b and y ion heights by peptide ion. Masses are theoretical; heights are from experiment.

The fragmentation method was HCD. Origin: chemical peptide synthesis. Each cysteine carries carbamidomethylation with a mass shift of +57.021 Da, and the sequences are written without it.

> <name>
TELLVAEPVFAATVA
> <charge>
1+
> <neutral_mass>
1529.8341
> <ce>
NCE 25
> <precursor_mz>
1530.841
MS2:
344.182|14 (b3),457.266|25 (b4),556.334|35 (b5),579.314|3 (y6),627.371|36 (b6),756.414|100 (b7),775.435|79 (y8),853.467|16 (b8)
904.477|13 (y9),952.535|35 (b9),975.515|5 (y10),1099.603|32 (b10),1170.641|51 (b11),1241.678|38 (b12),1342.725|19 (b13),1441.794|8 (b14)
END

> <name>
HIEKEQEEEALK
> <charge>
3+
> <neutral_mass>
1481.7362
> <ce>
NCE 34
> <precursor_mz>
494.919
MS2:
147.113|100 (y1),251.150|85 (b2),260.197|16 (y2),331.234|17 (y3),380.193|13 (b3),512.241|14 (b8++),552.283|14 (y9++),576.762|40 (b9++)
589.319|21 (y5),612.281|53 (b10++),616.804|27 (y10++),637.330|10 (b5),673.346|22 (y11++),718.362|28 (y6),975.463|12 (y8)
END

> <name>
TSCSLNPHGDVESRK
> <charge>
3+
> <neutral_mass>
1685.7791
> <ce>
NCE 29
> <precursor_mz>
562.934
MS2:
147.113|10 (y1),152.111|2 (y2++),189.087|29 (b2),349.118|3 (b3),390.246|5 (y3),464.236|18 (y8++),512.762|33 (y9++),569.784|15 (y10++)
618.357|5 (y5),626.326|22 (y11++),669.842|72 (y12++),749.857|100 (y13++),790.405|14 (y7),793.373|30 (y14++),927.464|3 (y8),1024.517|17 (y9)
END

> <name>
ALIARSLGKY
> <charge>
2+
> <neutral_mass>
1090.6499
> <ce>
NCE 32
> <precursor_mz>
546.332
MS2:
182.081|30 (y1),185.128|55 (b2),298.213|10 (b3),310.176|15 (y2),367.198|12 (y3),369.250|1 (b4),391.748|1 (b8++),397.730|3 (y7++)
454.272|35 (y8++),455.795|5 (b9++),480.282|1 (y4),510.814|21 (y9++),525.351|9 (b5),567.314|4 (y5),612.383|10 (b6),723.415|13 (y6)
725.467|38 (b7),782.488|61 (b8),794.452|70 (y7),907.536|100 (y8),910.583|33 (b9),1020.620|4 (y9)
END

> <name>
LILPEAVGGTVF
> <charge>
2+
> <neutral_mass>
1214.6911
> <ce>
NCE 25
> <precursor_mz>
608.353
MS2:
166.086|100 (y1),227.175|52 (b2),265.155|27 (y2),340.259|25 (b3),480.245|18 (y5),579.314|12 (y6),637.392|16 (b6),736.460|49 (b7)
793.482|4 (b8),850.503|10 (b9),876.446|32 (y9),951.551|43 (b10),1050.619|13 (b11)
END

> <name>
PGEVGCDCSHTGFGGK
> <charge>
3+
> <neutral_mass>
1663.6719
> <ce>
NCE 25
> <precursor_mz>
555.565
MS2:
131.081|3 (y3++),147.113|11 (y1),155.081|28 (b2),204.134|4 (y2),261.156|6 (y3),284.124|38 (b3),352.180|4 (y7++),383.193|26 (b4)
440.214|4 (b5),465.246|11 (y5),475.711|21 (y9++),566.293|21 (y6),600.724|8 (b11++),613.240|11 (y11++),641.751|100 (y12++),691.285|48 (y13++)
703.352|9 (y7),715.272|5 (b7),755.806|31 (y14++),759.790|8 (b15++),784.317|89 (y15++),790.384|8 (y8)
END

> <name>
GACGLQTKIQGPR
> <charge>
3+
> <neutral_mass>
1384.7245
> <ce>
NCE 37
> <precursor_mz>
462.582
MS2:
129.066|31 (b2),175.119|19 (y1),272.172|11 (y2),289.096|10 (b3),329.193|54 (y3),349.719|8 (y6++),400.243|8 (y7++),457.252|75 (y4)
459.202|3 (b5),464.272|12 (y8++),520.814|8 (y9++),549.325|25 (y10++),570.336|100 (y5),629.340|17 (y11++),698.431|57 (y6),799.478|95 (y7)
927.537|50 (y8),1040.621|7 (y9),1097.643|2 (y10)
END

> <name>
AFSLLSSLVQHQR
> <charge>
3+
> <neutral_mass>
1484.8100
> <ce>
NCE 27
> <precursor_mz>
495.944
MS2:
175.119|3 (y1),219.113|18 (b2),303.178|5 (y2),306.145|7 (b3),334.185|2 (y5++),390.727|1 (y6++),419.229|1 (b4),434.243|5 (y7++)
440.236|9 (y3),477.759|32 (y8++),534.301|45 (y9++),568.295|11 (y4),590.844|16 (y10++),634.359|100 (y11++),667.363|11 (y5),707.894|5 (y12++)
780.448|4 (y6),867.480|7 (y7),954.512|12 (y8),1067.596|6 (y9)
END

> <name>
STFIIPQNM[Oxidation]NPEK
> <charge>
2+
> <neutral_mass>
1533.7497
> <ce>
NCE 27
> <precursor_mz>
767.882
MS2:
147.113|3 (y1),336.155|31 (b3),373.208|2 (y3),449.239|38 (b4),487.224|13 (y8++),543.766|2 (y9++),562.324|8 (b5),973.441|100 (y8)
1086.525|17 (y9),1199.609|3 (y10)
END

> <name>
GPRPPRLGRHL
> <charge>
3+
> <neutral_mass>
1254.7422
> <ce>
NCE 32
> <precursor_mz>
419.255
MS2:
132.102|9 (y1),155.081|5 (b2),204.621|1 (b4++),241.645|2 (y4++),253.148|2 (b5++),269.161|12 (y2),298.187|2 (y5++),311.183|14 (b3)
331.198|13 (b6++),387.740|2 (b7++),408.235|12 (b4),416.251|4 (b8++),424.764|7 (y7++),425.262|8 (y3),473.291|100 (y8++),482.283|15 (y4)
494.302|35 (b9++),551.341|1 (y9++),562.831|3 (b10++),595.367|13 (y5),831.495|4 (b8)
END

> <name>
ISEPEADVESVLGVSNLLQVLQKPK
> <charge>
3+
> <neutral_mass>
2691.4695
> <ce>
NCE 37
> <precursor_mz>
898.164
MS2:
147.113|11 (y1),201.123|41 (b2),244.166|100 (y2),330.166|8 (b3),372.261|64 (y3),420.769|2 (y7++),477.311|5 (y8++),500.319|39 (y4)
533.853|3 (y9++),590.874|3 (y10++),613.403|72 (y5),627.298|4 (b6),634.390|14 (y11++),683.924|5 (y12++),712.472|57 (y6),742.325|4 (b7)
768.977|22 (y14++),818.511|4 (y15++),840.530|52 (y7),841.394|4 (b8),862.027|9 (y16++),926.549|12 (y17++),953.614|55 (y8),976.083|4 (y18++)
1033.596|4 (y19++),1057.468|2 (b10),1066.698|15 (y9),1069.115|6 (y20++),1133.636|2 (y21++),1156.537|2 (b11),1180.741|21 (y10),1182.163|7 (y22++)
1267.773|62 (y11),1366.842|16 (y12),1423.863|65 (y13),1536.947|33 (y14),1636.016|4 (y15),1723.048|6 (y16),1852.090|4 (y17)
END